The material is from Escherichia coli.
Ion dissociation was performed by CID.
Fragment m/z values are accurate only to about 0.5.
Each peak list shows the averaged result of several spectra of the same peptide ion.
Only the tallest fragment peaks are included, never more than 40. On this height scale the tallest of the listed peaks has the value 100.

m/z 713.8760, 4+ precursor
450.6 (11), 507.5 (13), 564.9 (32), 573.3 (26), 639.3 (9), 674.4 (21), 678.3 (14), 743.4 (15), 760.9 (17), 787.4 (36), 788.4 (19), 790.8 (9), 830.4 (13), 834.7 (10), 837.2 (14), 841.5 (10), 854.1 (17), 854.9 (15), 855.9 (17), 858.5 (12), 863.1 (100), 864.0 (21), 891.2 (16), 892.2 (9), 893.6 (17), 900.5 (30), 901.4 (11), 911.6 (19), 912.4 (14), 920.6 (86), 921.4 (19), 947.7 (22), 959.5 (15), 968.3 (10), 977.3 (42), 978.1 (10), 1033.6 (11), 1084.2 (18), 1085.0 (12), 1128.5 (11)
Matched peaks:
| m/z | ion |
|---|---|
| 573.3 | y5 |
| 743.4 | y7 +GL |
| 858.5 | y8 +D |
| 959.5 | y9 +T |
| 863.1 | y16++ |
| 920.6 | y17++ +D |
| 977.3 | y18++ +L |
| 1033.6 | y19++ +I |
| 674.4 | b6 |
| 787.4 | b7 +I |
| 900.5 | b8 +I |
| 507.5 | b9++ +L |
| 1128.5 | b10 +D |
| 564.9 | b10++ |
| 891.2 | b16++ |
| 947.7 | b17++ +I |
| 1084.2 | b20++ +TDG |
| 854.1 | y16-H2O++ |
| 911.6 | y17-H2O++ |
| 841.5 | b15++ or y8-NH3 |
| 788.4 | b7 iso1 |
| 901.4 | b8 iso1 |
Interpretation: MKDDAIIILDPVNQDVITDGLNNGIR
Confidence: probable, 90%
Next best: none found
Calculated mass: 2851.4750 Da; Explained intensity: 71%; Cleavages seen: 11 of 25; Protein match: Aspartate-semialdehyde dehydrogenase (asd, P0A9Q9); Residues: 103-128; Taxon: Escherichia coli; Order not fixed by the main ion series: M1-I6, P11-V16, N22-R26